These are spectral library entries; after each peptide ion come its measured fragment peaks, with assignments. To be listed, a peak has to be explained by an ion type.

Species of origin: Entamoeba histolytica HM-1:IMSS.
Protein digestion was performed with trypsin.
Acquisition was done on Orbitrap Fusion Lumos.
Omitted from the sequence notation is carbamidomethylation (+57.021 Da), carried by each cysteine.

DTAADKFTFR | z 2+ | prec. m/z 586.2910
189.087 : 66 <a2>
199.071 : 79 <b2-H2O>
217.082 : 51 <b2>
270.109 : 83 <b3-H2O>
288.119 : 30 <b3>
423.235 : 31 <y3>
442.736 : 36 <y7++>
478.254 : 57 <y8++>
528.777 : 43 <y9++>
570.303 : 82 <y4>
698.399 : 84 <y5>
813.425 : 94 <y6>
884.462 : 100 <y7>
955.498 : 79 <y8>
Posterior probability: 99%

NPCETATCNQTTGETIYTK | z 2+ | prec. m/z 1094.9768
184.108 : 21 <a2>
212.103 : 20 <b2>
248.160 : 62 <y2>
258.090 : 26 <internal PC>
290.080 : 14 <internal CE>
354.123 : 15 <b3-H2O>
355.106 : 31 <b3-NH3>
372.134 : 37 <b3>
387.133 : 37 <internal PCE>
391.128 : 15 <internal CET>
411.224 : 100 <y3>
484.149 : 16 <b4-NH3>
488.181 : 16 <internal PCET>
501.176 : 34 <b4>
524.307 : 27 <y4>
559.218 : 12 <internal PCETA>
584.212 : 16 <b5-H2O>
585.198 : 17 <b5-NH3>
602.223 : 23 <b5>
625.355 : 48 <y5>
655.249 : 20 <b6-H2O>
673.261 : 18 <b6>
811.419 : 41 <y7>
912.466 : 42 <y8>
1013.514 : 47 <y9>
1037.956 : 18 <y18++>
1038.458 : 26 <y18++ 13C>
1141.573 : 18 <y10>
1255.616 : 37 <y11>
1415.648 : 55 <y12>
1516.694 : 76 <y13>
1587.733 : 46 <y14>
1688.777 : 46 <y15>
1817.822 : 23 <y16>
Posterior probability: 99%

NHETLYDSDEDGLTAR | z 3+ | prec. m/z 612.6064
175.071 : 12 <internal DS-CO>
175.119 : 29 <y1>
185.056 : 11 <internal DS-H2O>
203.066 : 20 <internal DS>
235.083 : 11 <b2-NH3>
245.077 : 16 <internal DE>
246.156 : 16 <y2>
252.109 : 40 <b2>
279.098 : 23 <internal YD>
347.204 : 54 <y3>
381.152 : 26 <b3>
460.288 : 17 <y4>
464.190 : 21 <b4-H2O>
482.200 : 44 <b4>
517.309 : 100 <y5>
567.288 : 10 <a5>
577.273 : 51 <b5-H2O>
595.284 : 60 <b5>
632.336 : 93 <y6>
743.367 : 23 <y7-H2O>
758.346 : 25 <b6>
761.378 : 50 <y7>
873.373 : 23 <b7>
876.406 : 26 <y8>
963.437 : 22 <y9>
1075.435 : 11 <b9>
1078.463 : 16 <y10>
Posterior probability: 99%